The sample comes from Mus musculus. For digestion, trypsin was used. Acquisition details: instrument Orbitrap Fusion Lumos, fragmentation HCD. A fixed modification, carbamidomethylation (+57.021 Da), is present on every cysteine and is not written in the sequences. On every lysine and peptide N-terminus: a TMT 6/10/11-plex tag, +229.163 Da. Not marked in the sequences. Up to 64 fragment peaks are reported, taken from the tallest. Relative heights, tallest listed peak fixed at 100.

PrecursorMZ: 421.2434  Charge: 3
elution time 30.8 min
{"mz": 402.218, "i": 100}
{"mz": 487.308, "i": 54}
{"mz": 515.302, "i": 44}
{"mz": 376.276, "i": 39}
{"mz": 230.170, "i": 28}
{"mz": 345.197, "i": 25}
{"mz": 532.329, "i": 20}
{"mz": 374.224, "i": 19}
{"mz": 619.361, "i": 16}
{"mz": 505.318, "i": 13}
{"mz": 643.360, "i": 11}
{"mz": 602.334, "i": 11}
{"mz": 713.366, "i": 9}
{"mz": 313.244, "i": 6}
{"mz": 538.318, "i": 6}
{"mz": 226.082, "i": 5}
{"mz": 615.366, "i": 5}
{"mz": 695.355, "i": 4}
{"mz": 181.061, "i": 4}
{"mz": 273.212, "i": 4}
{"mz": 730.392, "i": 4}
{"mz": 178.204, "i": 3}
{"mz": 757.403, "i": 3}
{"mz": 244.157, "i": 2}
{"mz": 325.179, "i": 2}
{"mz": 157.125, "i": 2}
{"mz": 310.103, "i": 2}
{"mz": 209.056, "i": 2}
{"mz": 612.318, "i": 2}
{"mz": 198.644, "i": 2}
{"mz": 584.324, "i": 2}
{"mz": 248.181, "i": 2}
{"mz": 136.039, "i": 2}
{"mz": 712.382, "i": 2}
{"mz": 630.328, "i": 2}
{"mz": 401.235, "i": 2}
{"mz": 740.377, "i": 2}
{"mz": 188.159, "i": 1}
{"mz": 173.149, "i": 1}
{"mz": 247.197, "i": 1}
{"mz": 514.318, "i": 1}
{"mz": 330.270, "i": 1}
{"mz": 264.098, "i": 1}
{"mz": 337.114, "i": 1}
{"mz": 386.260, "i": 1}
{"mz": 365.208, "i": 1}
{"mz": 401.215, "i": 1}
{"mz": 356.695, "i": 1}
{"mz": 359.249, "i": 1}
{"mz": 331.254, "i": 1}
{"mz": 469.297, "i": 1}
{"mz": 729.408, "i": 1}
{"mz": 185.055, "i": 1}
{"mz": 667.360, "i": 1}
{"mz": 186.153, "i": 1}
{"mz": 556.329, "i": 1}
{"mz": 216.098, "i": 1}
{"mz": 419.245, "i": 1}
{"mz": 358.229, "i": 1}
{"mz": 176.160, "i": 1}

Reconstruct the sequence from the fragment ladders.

In neutral form, the 3+ precursor at m/z 421.2434 has a mass of 1260.708 Da.

For the y series, read from the C-terminus and start from water plus a proton (19.018):
y1 376.276: +357.258 = K(+229.16)
y2 505.318: +129.042 = E
y3 619.361: +114.043 = N
The whole peptide (MH+) lies 642.35 above the last y ion, matching a stretch that the mass alone does not identify

b ladder, read from the N-terminal end, beginning with a proton (1.007):
b1 345.197: +344.190 = D with the terminal +229.16
b2 402.218: +57.021 = G
b3 515.302: +113.084 = L/I
b4 643.360: +128.058 = Q
b5 757.403: +114.043 = N
How far from the last b ion to MH+ minus water? 486.30 = perhaps E + K(+229.16) (order unknown)

The assignment is DGLQNEK, and calculation gives its mass as 1260.708 Da. Note that the steps do not separate L from I.

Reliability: near certain
Explained peaks: 376.276 y1, 505.318 y2, 619.361 y3, 345.197 b1, 402.218 b2, 515.302 b3, 643.360 b4, 757.403 b5, 359.249 y1-NH3, 244.157 y2-H2O(2+), 602.334 y3-NH3, 729.408 y4-H2O, 730.392 y4-NH3, 365.208 y4-H2O(2+), 740.377 b5-NH3, 374.224 a2, 487.308 a3, 615.366 a4, 230.170 cleaved tag